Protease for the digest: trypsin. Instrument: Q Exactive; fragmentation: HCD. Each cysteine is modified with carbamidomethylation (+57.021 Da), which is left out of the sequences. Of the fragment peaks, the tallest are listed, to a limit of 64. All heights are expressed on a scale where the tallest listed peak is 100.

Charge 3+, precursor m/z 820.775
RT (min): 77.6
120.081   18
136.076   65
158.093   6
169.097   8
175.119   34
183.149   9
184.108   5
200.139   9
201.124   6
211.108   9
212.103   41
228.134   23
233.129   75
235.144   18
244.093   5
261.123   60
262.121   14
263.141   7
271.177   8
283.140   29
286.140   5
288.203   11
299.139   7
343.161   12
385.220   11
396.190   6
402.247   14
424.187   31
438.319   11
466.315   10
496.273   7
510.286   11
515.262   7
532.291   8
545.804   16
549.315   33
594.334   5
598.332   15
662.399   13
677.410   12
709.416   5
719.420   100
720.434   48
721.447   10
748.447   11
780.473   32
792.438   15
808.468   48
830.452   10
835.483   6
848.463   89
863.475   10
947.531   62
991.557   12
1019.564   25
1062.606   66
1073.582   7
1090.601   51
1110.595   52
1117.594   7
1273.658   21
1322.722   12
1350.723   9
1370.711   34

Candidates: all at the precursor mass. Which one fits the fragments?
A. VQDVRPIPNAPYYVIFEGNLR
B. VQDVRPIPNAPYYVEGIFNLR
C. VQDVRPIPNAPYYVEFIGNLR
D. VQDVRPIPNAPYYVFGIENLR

B, which is VQDVRPIPNAPYYVEGIFNLR.

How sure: 0.99
Identified fragments: {"719.42": "y6", "848.46": "y7", "233.13": "internal PY-CO", "1062.61": "a10", "136.08": "imm. Y", "947.53": "y8", "261.12": "internal PY", "1110.60": "y9", "1090.60": "b10", "808.47": "b7", "212.10": "internal PN", "175.12": "y1", "1370.71": "y11", "549.32": "y4", "780.47": "a7", "424.19": "internal PYY", "283.14": "internal PNA", "1019.56": "b9", "228.13": "b2", "1273.66": "y10", "235.14": "internal YV-CO", "120.08": "imm. F", "545.80": "b10(2+)", "598.33": "b5", "262.12": "internal FN", "402.25": "y3", "662.40": "y5", "343.16": "b3", "1322.72": "a12", "385.22": "y3-NH3", "288.20": "y2", "510.29": "b9(2+)", "466.32": "internal VRPI", "830.45": "y7-H2O", "211.11": "b2-NH3", "1350.72": "b12", "200.14": "a2", "532.29": "y4-NH3", "271.18": "y2-NH3", "169.10": "internal AP", "1073.58": "b10-NH3", "263.14": "internal YV", "158.09": "y1-NH3", "594.33": "b11(2+)", "184.11": "internal PN-CO", "244.09": "internal QD", "286.14": "internal VEG"}